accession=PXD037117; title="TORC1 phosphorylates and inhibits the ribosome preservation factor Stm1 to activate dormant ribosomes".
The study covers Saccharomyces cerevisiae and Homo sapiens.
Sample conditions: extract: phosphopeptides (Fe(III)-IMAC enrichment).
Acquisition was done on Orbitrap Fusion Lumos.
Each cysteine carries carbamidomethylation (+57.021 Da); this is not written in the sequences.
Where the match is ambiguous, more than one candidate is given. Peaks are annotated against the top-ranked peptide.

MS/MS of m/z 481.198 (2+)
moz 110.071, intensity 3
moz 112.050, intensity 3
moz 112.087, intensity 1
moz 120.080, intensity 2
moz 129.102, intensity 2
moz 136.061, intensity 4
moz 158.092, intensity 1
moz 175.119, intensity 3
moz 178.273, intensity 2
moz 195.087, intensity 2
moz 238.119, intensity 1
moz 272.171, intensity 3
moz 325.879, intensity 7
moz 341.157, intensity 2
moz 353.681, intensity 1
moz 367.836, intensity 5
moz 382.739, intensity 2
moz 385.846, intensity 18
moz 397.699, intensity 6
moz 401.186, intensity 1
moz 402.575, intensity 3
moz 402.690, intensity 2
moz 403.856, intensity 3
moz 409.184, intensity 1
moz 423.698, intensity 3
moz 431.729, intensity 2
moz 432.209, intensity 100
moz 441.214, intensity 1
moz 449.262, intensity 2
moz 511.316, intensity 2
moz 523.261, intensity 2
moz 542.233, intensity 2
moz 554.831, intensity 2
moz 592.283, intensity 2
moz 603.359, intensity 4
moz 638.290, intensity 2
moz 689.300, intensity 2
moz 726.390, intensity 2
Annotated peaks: 112.087 R-NH3 immonium, 120.080 F immonium, 158.092 y1-NH3, 175.119 y1, 341.157 b3-H3PO4, 397.699 y6(2+), 432.209 precursor-H3PO4(2+), 523.261 y4, 542.233 b5-H3PO4, 638.290 y5, 689.300 b6-H3PO4
Matches: {"S[Phospho]RDNSFR": "99%"}
Cleavages seen: 4 of 6; Measured neutral mass: 960.381 Da